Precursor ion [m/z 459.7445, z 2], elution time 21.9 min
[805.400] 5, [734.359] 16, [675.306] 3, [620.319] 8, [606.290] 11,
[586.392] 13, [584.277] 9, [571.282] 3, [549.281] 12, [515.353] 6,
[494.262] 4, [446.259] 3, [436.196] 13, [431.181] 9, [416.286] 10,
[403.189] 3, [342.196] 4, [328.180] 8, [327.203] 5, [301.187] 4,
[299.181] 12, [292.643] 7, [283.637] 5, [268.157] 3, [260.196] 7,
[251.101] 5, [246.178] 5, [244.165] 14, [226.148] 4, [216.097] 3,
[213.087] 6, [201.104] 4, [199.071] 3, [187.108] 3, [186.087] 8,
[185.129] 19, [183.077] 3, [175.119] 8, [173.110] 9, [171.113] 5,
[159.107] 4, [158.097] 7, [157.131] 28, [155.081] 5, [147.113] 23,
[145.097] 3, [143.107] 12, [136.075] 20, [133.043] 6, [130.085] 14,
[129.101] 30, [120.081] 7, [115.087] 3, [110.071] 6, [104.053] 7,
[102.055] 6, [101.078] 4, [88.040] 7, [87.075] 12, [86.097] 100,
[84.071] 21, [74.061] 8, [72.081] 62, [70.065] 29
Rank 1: LANAITC(+57.02)R
Confidence: very strong
Other possibilities: n/a
Formula: C37H67N13O12S; Calculated mass: 917.4753 Da; Error: -0.9 ppm; Share of listed intensity explained: 31%; Backbone bonds with an ion: 6 of 7; Neutral mass: 917.474 Da
Fragment assignments:
* 74.061 = imm T
* 86.097 = imm L/I
* 133.043 = imm C(cam)
* 157.131 = a(2)
* 175.119 = y(1)
* 185.129 = b(2)
* 436.196 = y(3)
* 549.281 = y(4)
* 620.319 = y(5)
* 734.359 = y(6)
* 805.400 = y(7)

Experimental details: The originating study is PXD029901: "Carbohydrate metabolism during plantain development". Material from Musa AAB Group was analysed. Recorded for this sample: material: fruit pulp; extract: phenol extraction, ammonium acetate precipitation, tryptic digest. Proteins were subjected to digestion with trypsin. Acquisition instrument: Q Exactive.